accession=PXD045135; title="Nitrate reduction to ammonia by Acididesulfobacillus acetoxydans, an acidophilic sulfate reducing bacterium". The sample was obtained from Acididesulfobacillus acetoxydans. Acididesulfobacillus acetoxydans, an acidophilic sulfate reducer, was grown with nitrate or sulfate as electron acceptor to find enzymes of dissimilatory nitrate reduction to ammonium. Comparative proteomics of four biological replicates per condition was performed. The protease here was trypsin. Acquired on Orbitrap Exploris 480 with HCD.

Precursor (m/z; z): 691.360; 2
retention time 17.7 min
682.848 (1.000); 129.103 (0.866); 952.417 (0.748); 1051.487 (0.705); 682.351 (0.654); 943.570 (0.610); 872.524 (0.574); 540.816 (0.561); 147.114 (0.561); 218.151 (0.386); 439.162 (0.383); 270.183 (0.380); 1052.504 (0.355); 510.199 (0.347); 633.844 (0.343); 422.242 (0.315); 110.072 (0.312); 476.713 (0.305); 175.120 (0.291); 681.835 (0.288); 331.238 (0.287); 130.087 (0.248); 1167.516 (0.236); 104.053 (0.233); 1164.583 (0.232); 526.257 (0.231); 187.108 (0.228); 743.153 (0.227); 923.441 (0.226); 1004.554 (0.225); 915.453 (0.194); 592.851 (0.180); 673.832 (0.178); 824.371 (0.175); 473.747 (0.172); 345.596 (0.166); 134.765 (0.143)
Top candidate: N(deam)GEHASNLGAVLAK
ID confidence: 0.98
Molecular formula: C58H96N18O21
Monoisotopic mass: 1380.6997 Da
Explained intensity: 67%
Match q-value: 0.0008
Protein: Probable butyrate kinase (buk, A0A8S0VXN8)
Protein positions: 100-113
Taxon: Acididesulfobacillus acetoxydans
Stretches of unproven order: G2-E3, S6-A10
Annotated peaks: parent-NH3²⁺ = 682.848 | y1-H2O = 129.103 | b10 = 952.417 | b11 = 1051.487 | parent-H2O²⁺ = 682.351 | y10 = 943.570 | y9 = 872.524 | y11²⁺ = 540.816 | y1 = 147.114 | y2 = 218.151 | b4 = 439.162 | b5 = 510.199 | y13²⁺ = 633.844 | immonium H = 110.072 | b10²⁺ = 476.713 | y3 = 331.238 | y1-NH3 = 130.087 | b12 = 1164.583